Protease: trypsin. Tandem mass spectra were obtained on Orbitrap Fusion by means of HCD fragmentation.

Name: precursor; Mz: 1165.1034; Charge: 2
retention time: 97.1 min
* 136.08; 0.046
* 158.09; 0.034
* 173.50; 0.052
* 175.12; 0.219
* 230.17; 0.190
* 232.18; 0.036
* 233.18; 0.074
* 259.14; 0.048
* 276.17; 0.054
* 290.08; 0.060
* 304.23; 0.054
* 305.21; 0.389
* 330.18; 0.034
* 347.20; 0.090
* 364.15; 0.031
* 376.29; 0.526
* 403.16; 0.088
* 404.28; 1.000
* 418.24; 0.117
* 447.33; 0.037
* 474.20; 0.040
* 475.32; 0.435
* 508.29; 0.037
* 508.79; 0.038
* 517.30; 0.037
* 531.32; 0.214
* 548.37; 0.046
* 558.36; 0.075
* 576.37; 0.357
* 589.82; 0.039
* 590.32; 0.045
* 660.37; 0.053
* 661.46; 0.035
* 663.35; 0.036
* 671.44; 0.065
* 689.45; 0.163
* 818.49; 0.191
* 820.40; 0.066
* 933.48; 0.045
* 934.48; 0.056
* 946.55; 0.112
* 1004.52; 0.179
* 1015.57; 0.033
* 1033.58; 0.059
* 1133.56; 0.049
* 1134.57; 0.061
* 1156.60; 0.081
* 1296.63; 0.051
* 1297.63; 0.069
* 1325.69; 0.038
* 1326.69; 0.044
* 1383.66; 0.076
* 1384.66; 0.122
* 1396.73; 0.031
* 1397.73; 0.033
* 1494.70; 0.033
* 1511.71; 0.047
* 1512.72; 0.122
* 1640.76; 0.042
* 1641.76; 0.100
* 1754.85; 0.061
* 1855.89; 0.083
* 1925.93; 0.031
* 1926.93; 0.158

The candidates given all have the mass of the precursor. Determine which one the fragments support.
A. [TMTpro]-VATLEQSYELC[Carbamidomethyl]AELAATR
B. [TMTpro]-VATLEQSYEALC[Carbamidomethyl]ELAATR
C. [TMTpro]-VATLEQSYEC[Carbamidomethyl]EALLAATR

B; [TMTpro]-VATLEQSYEALC[Carbamidomethyl]ELAATR.

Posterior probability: 99%
Explained peaks:
b1 404.28
a1 376.29
b2 475.32
cleaved tag 305.21
b3 576.37
y1 175.12
y5 531.32
b5 818.49
y9 1004.52
b4 689.45
y12 iso1 1384.66
y4 418.24
b6 946.55
y3 347.20
int LC[Carbamidomethyl]E 403.16
parent-NH3^2 1156.60
y12 1383.66
b3-H2O 558.36
y11 iso1 1297.63
y7 820.40
b4-H2O 671.44
y10 iso1 1134.57
int C[Carbamidomethyl]E 290.08
b7 1033.58
y2 276.17
y6 660.37
y11 1296.63
y10 1133.56
y2-NH3 259.14
y13 1511.71
a3 548.37
Imm-Y 136.08
y8 933.48
b9 iso1 1326.69
y14 1640.76
int EALC[Carbamidomethyl] 474.20
b9 1325.69
a2 447.33
a4 661.46
y3-NH3 330.18
y1-NH3 158.09
b7-H2O 1015.57
y13-NH3 1494.70
b10 iso1 1397.73
y17 1925.93
b10 1396.73
int YEA 364.15